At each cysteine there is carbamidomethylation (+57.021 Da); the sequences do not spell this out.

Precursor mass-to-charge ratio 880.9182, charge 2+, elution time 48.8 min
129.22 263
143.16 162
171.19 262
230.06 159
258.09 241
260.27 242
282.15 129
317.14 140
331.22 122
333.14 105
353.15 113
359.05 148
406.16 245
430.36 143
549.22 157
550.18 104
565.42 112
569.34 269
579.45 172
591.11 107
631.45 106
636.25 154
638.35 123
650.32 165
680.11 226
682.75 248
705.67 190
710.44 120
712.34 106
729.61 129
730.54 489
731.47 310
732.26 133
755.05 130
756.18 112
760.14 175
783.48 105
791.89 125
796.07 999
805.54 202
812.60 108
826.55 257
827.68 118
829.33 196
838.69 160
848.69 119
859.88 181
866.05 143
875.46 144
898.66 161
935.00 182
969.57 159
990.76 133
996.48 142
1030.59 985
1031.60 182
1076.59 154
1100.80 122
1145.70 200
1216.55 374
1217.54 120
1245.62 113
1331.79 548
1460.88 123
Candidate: AVMKDADGFGSLYGSSR - confident, 99%
Formula: C75H117N21O26S
Calculated mass: 1759.8199 Da
Precursor mass error: +1.1 ppm
Share of listed intensity explained: 43%
Bond coverage: 9 of 16
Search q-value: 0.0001
Ions assigned:
129.22 263 ?
143.16 162 a2
171.19 262 b2
230.06 159 ?
258.09 241 ?
260.27 242 ?
282.15 129 ?
317.14 140 ?
331.22 122 y3-H2O
333.14 105 ?
353.15 113 ?
359.05 148 ?
406.16 245 y4
430.36 143 b4
549.22 157 ?
550.18 104 ?
565.42 112 ?
569.34 269 y5
579.45 172 ?
591.11 107 ?
631.45 106 ?
636.25 154 ?
638.35 123 ?
650.32 165 ?
680.11 226 ?
682.75 248 ?
705.67 190 ?
710.44 120 ?
712.34 106 ?
729.61 129 ?
730.54 489 y14 2+
731.47 310 ?
732.26 133 ?
755.05 130 ?
756.18 112 ?
760.14 175 ?
783.48 105 ?
791.89 125 ?
796.07 999 y15 2+
805.54 202 ?
812.60 108 ?
826.55 257 y8
827.68 118 y8 isotope
829.33 196 ?
838.69 160 ?
848.69 119 ?
859.88 181 ?
866.05 143 ?
875.46 144 ?
898.66 161 ?
935.00 182 ?
969.57 159 ?
990.76 133 ?
996.48 142 ?
1030.59 985 y10
1031.60 182 y10 isotope
1076.59 154 ?
1100.80 122 ?
1145.70 200 y11
1216.55 374 y12
1217.54 120 y12 isotope
1245.62 113 ?
1331.79 548 y13
1460.88 123 ?

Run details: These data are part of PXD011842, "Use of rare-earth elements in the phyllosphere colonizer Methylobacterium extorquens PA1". Origin (species): Methylorubrum extorquens PA1. Conditions of this sample: strain: PA1; material: bacterial cells; setting: in planta (Arabidopsis thaliana phyllosphere). Enzymatic digestion was performed using trypsin. Fragmentation was carried out by HCD, with Orbitrap Fusion as the instrument. The fragment scans are low resolution (about ±0.5 m/z).